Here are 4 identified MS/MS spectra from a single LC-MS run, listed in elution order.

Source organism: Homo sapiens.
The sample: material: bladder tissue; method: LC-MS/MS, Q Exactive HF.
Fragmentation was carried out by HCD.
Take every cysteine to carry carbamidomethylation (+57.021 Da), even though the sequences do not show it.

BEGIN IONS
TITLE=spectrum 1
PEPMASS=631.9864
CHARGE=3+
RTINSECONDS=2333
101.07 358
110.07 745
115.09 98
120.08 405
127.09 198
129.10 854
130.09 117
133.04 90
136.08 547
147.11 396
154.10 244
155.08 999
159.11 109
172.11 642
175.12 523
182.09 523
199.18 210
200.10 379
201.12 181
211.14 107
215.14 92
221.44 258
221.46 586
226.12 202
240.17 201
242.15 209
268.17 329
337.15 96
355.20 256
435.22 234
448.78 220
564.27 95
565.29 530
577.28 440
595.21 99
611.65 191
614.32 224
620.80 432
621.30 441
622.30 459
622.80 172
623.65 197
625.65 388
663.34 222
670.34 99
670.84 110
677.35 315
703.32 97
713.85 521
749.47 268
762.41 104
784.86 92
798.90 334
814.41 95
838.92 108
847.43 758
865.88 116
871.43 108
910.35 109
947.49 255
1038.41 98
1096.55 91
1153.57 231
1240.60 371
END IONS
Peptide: QAPGLSVSGPQGHLESGSGK via the M+1 peak
Assignment confidence: good
Ions assigned:
ion	m/z
a1	101.07
H immonium	110.07
int(PG-CO)	127.09
y1-H2O	129.10
y1-NH3	130.09
y1	147.11
int(PG)	155.08
a2	172.11
b2-H2O	182.09
b2	200.10
int(LS)	201.12
int(PQ)	226.12
int(PGL)	268.17
b4-NH3	337.15
int(PGLS)	355.20
y5	435.22
y6	564.27
y18+++	565.29
y12++	577.28
y13++	620.80
y13++ 13C	621.30
precursor-H2O+++	625.65
y14++	670.34
y14++ 13C	670.84
y7	677.35
y15++	713.85
y17++	798.90
y8	814.41
y18-NH3++	838.92
y18++	847.43
y9	871.43
y11	1096.55
y12	1153.57
y13	1240.60

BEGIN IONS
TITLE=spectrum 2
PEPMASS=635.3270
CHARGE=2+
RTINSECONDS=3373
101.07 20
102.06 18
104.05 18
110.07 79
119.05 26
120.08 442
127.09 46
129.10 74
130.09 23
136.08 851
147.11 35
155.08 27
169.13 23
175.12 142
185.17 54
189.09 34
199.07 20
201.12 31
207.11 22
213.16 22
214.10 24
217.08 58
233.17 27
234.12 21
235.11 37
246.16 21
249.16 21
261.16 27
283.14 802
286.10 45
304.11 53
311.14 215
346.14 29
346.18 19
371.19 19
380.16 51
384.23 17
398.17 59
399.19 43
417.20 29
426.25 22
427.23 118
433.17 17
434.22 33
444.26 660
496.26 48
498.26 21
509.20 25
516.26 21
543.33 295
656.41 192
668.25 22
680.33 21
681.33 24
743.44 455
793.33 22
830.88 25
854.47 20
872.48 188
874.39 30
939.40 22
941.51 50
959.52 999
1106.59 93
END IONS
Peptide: YFSESLVPTAR
Assignment confidence: firm
Ions assigned:
ion	m/z
E immonium	102.06
F immonium	120.08
Y immonium	136.08
y1	175.12
int(LV-CO)	185.17
int(SE-CO)	189.09
int(SE-H2O)	199.07
int(SL)	201.12
int(FS-CO)	207.11
int(LV)	213.16
int(SE)	217.08
int(FS)	235.11
y2	246.16
a2	283.14
int(SES-H2O)	286.10
int(SES)	304.11
b2	311.14
b3-H2O	380.16
b3	398.17
int(SESL)	417.20
y4-H2O	426.25
y4-NH3	427.23
y4	444.26
b4-H2O	509.20
y5	543.33
y6	656.41
y7	743.44
y8-H2O	854.47
y8	872.48
y9-H2O	941.51
y9	959.52
y10	1106.59

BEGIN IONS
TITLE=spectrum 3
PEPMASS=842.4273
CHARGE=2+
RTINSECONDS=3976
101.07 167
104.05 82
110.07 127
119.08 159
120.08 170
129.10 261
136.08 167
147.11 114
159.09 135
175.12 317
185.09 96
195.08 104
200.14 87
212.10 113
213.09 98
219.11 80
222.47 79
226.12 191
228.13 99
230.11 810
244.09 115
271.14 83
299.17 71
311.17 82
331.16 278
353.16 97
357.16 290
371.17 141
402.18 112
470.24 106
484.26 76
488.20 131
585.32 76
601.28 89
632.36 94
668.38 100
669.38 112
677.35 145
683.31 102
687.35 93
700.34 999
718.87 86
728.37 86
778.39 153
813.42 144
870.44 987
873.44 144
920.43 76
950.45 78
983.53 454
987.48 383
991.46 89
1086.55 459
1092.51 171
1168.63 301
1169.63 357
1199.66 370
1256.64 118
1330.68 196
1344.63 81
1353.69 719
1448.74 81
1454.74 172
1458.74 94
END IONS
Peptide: TQTPSWLGLPNNAER
Assignment confidence: firm
Ions assigned:
ion	m/z
Q immonium	101.07
W immonium	159.09
y1	175.12
int(PS)	185.09
b2-H2O	212.10
b2-NH3	213.09
b2	230.11
b3	331.16
int(PSW-H2O)	353.16
int(PSW)	371.17
int(PSWL)	484.26
y12++	677.35
b6-H2O	683.31
y6	700.34
y13-H2O++	718.87
y7	813.42
y8	870.44
y9	983.53
y11	1256.64
y12	1353.69
y13	1454.74

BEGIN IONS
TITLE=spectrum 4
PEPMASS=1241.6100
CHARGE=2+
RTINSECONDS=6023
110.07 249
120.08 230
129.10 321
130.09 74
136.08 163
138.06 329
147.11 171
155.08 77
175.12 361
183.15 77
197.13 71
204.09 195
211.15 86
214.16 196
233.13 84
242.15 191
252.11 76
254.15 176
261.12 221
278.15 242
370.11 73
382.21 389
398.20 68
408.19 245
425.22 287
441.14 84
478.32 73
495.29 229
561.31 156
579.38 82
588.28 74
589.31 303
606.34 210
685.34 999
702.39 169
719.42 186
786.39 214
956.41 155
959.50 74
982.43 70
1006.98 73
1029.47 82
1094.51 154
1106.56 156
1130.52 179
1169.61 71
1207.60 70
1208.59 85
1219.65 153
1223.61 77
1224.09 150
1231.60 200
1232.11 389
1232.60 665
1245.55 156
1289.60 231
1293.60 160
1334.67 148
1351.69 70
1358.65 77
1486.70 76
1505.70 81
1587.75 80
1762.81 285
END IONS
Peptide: QLINHIEQFLDTNETPYFMK via the M+1 peak
Assignment confidence: good
Ions assigned:
ion	m/z
H immonium	110.07
F immonium	120.08
y1-H2O	129.10
y1-NH3	130.09
Y immonium	136.08
y1	147.11
a2	214.16
b2	242.15
int(NH)	252.11
y2-NH3	261.12
y2	278.15
y3-NH3	408.19
y3	425.22
y4	588.28
b5-NH3	589.31
b5	606.34
y5	685.34
b6-NH3	702.39
b6	719.42
y6	786.39
b8-NH3	959.50
y16++	1006.98
y8	1029.47
b9-NH3	1106.56
y9	1130.52
b10-NH3	1219.65
precursor-H2O++	1232.11
precursor-NH3++	1232.60
y10	1245.55
b11-NH3	1334.67
b11	1351.69
y12	1505.70
y14	1762.81